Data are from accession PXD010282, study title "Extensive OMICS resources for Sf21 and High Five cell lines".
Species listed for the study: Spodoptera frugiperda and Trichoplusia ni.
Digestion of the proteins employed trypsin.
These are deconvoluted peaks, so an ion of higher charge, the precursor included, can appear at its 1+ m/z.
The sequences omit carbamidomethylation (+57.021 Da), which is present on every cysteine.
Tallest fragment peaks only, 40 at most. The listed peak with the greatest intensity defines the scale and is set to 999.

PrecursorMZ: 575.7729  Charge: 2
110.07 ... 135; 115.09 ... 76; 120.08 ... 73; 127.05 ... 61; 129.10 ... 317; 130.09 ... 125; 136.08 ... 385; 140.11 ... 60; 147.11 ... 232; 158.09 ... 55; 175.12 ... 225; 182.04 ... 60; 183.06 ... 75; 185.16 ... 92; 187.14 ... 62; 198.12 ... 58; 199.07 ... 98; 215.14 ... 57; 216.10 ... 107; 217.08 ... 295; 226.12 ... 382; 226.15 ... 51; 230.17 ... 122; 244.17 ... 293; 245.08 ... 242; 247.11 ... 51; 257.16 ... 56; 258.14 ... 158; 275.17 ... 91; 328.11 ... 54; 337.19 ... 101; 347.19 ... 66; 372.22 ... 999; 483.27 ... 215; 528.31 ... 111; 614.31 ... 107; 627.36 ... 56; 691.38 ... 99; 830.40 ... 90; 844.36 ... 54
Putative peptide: DETNYGVPQK
Match confidence: 99%
Mods: none | Formula: C49H75N13O19 | Calculated monoisotopic mass: 1149.5302 Da | Explained intensity: 61% | Protein match: Small ribosomal subunit protein RACK1 (LOC118272196, A0A2H1WAA4) | Protein's organism: Spodoptera frugiperda | Observed mass: 1149.531 Da
Assignments:
110.07 ... 135 (n/a); 115.09 ... 76 (n/a); 120.08 ... 73 (n/a); 127.05 ... 61 (n/a); 129.10 ... 317 (y1-H2O); 130.09 ... 125 (y1-NH3); 136.08 ... 385 (Imm-Y); 140.11 ... 60 (n/a); 147.11 ... 232 (y1); 158.09 ... 55 (n/a); 175.12 ... 225 (n/a); 182.04 ... 60 (n/a); 183.06 ... 75 (n/a); 185.16 ... 92 (n/a); 187.14 ... 62 (n/a); 198.12 ... 58 (internal PQ-CO); 199.07 ... 98 (n/a); 215.14 ... 57 (n/a); 216.10 ... 107 (internal TN); 217.08 ... 295 (a2); 226.12 ... 382 (internal PQ); 226.15 ... 51 (n/a); 230.17 ... 122 (n/a); 244.17 ... 293 (n/a); 245.08 ... 242 (b2); 247.11 ... 51 (n/a); 257.16 ... 56 (y2-H2O); 258.14 ... 158 (y2-NH3); 275.17 ... 91 (y2); 328.11 ... 54 (b3-H2O); 337.19 ... 101 (n/a); 347.19 ... 66 (n/a); 372.22 ... 999 (y3); 483.27 ... 215 (n/a); 528.31 ... 111 (y5); 614.31 ... 107 (n/a); 627.36 ... 56 (n/a); 691.38 ... 99 (y6); 830.40 ... 90 (n/a); 844.36 ... 54 (n/a)